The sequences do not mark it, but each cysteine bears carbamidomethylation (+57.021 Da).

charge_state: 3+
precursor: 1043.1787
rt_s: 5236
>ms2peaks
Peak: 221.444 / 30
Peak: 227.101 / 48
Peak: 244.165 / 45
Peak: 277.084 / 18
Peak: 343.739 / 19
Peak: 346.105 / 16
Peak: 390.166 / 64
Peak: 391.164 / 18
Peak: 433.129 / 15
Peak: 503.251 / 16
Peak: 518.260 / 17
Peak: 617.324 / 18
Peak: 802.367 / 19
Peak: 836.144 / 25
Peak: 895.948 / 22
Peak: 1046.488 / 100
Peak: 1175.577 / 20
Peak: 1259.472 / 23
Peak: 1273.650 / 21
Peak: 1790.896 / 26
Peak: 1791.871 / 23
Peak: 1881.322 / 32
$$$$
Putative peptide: STPEYIM(ox)ESIVAPSAYVVKPFPDNTMPK (uncertain)
Peak annotations: 1046.488 is y9 | 390.166 is internal IM(ox)E | 244.165 is y2 | 1790.896 is y16 | 895.948 is y16(2+) | 1273.650 is y11 | 802.367 is y7 | 617.324 is internal PSAYVV

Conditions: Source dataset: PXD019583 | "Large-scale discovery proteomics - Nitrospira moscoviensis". Taxonomy: Nitrospira moscoviensis. The sample: run type: fraction series; strain: M-1; genome: NZ_CP011801.1; material: cells; medium: NOB mineral salts medium with nitrite; setting: membrane bioreactor, steady state; extract: soluble protein fraction, high pH reversed-phase fractionated; fraction: high pH fraction 7. Proteolysis was carried out with trypsin. What were the spectra measured on? Q Exactive.